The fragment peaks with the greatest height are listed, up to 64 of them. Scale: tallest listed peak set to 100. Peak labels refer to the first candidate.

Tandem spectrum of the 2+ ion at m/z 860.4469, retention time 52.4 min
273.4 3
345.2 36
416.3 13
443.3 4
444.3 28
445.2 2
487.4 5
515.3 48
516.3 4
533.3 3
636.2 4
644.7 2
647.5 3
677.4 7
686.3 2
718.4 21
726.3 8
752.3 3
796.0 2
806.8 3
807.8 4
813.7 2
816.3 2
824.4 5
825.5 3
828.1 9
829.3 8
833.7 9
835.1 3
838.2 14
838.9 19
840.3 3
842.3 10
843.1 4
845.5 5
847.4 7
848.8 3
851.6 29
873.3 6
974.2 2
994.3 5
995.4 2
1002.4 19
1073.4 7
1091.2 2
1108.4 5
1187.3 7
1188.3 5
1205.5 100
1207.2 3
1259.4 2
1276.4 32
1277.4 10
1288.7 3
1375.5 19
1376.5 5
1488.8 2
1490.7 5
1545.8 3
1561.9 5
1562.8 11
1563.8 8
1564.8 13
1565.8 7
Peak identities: 345.2 -> b1, 416.3 -> a2, 444.3 -> b2, 445.2 -> b2 isotope, 487.4 -> a3, 515.3 -> b3, 533.3 -> y5, 718.4 -> y7, 726.3 -> b5, 845.5 -> a6, 847.4 -> y8, 851.6 -> precursor-18^2, 873.3 -> b6, 994.3 -> y9, 995.4 -> y9 isotope, 1002.4 -> b7, 1073.4 -> b8, 1108.4 -> y10, 1205.5 -> y11, 1276.4 -> y12, 1277.4 -> y12 isotope, 1288.7 -> b10, 1375.5 -> y13, 1376.5 -> y13 isotope, 1488.8 -> b12, 1545.8 -> b13
Hits:
- [+229.1629]-DVAPNFEANTTVGR (firm)
Monoisotopic mass: 1718.8791 Da
Mass error: +0.1 ppm
Matched intensity: 67%
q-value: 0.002
Observed mass: 1718.879 Da
Peptide ends: one end was not made by the enzyme
Residues the ladder does not order: T11-V12

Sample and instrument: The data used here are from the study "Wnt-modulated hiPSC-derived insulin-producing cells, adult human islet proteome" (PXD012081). The sample was prepared from Homo sapiens. Digestion was done with trypsin. Instrument and fragmentation method: Orbitrap Fusion, CID. Fragment masses are of low resolution, good to about 0.5 m/z.